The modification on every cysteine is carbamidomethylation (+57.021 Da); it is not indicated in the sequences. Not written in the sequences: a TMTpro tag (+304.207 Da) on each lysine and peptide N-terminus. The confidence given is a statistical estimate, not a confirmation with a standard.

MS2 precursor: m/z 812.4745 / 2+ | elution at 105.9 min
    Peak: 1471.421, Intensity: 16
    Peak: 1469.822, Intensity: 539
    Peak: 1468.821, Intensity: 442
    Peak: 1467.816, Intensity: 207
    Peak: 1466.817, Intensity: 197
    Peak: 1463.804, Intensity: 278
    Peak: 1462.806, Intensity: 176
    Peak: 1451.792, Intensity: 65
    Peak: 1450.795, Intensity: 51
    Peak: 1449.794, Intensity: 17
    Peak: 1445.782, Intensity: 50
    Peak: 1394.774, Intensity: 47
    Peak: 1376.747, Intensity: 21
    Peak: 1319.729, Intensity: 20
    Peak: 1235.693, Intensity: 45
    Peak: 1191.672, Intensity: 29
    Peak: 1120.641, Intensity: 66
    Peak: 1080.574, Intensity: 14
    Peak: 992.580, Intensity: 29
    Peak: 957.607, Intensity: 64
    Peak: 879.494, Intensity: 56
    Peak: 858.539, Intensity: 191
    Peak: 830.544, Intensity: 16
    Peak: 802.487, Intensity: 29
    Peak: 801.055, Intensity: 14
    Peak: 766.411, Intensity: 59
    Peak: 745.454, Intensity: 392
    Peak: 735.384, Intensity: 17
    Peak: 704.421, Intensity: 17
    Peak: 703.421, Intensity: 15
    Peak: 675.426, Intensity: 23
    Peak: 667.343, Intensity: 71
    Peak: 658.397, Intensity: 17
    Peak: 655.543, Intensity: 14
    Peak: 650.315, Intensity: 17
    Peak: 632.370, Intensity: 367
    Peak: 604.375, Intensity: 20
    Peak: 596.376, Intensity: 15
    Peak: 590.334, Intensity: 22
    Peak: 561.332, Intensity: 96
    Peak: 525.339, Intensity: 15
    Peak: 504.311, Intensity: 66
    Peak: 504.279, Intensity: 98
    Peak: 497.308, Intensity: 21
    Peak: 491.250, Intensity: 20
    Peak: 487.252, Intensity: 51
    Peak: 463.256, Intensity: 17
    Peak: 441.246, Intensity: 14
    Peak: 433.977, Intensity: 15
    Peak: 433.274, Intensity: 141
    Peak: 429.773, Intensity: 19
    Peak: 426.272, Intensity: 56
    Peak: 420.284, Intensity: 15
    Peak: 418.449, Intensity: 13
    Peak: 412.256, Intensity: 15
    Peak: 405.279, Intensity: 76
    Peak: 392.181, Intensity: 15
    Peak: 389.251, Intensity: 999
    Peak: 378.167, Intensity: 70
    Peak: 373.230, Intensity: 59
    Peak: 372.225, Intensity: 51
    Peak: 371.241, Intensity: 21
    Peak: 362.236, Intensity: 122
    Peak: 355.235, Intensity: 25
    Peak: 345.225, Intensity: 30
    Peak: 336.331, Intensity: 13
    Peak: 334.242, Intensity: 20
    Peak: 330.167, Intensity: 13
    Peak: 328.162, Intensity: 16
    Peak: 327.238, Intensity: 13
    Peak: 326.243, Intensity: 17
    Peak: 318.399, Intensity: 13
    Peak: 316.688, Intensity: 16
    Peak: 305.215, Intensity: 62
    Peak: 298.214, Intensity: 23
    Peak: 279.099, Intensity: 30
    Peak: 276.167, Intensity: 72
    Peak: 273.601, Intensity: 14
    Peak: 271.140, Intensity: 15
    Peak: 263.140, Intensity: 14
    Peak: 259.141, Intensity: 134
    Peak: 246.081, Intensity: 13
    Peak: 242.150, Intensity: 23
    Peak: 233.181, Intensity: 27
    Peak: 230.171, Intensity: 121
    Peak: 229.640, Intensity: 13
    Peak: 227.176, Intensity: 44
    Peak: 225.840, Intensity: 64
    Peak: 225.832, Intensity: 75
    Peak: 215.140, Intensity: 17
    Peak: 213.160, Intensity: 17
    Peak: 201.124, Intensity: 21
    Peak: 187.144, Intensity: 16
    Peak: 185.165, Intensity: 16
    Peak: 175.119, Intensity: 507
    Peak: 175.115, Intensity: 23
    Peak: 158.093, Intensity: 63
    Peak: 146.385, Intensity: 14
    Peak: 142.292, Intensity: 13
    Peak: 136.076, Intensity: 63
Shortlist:
1. GAAGALLVYDITR	0.99
Theoretical neutral mass: 1622.9316 Da | Intensity explained: 59% | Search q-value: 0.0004 | Residues whose order the peaks leave open: none
Fragment annotation: 136.076: Imm-Y; 158.093: y(1)-NH3; 175.119: y(1); 185.165: internal LV-CO; 187.144: internal IT-CO; 213.160: internal LV; 215.140: internal IT; 227.176: internal LL; 242.150: internal GAL; 259.141: y(2)-NH3; 263.140: internal VY; 271.140: internal AAGA; 276.167: y(2); 279.099: internal YD; 298.214: internal ALL; 305.215: whole tag; 326.243: internal LLV; 330.167: internal DIT; 334.242: a(1); 355.235: internal GALL; 362.236: b(1); 371.241: y(3)-H2O; 372.225: y(3)-NH3; 378.167: internal VYD; 389.251: y(3); 392.181: internal YDI; 405.279: a(2); 433.274: b(2); 487.252: y(4)-NH3; 491.250: internal LVYD; 504.279: y(4); 504.311: b(3); 561.332: b(4); 604.375: a(5); 632.370: b(5); 650.315: y(5)-NH3; 667.343: y(5); 745.454: b(6); 766.411: y(6); 830.544: a(7); 858.539: b(7); 879.494: y(7); 957.607: b(8); 992.580: y(8); 1120.641: y(10); 1191.672: y(11); 1235.693: b(10)

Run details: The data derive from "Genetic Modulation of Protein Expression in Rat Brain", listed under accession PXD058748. Species of origin: Rattus norvegicus. Recorded for this sample: material: whole brain. Proteins were proteolysed with trypsin. Fragmentation: HCD; instrument: Orbitrap Fusion.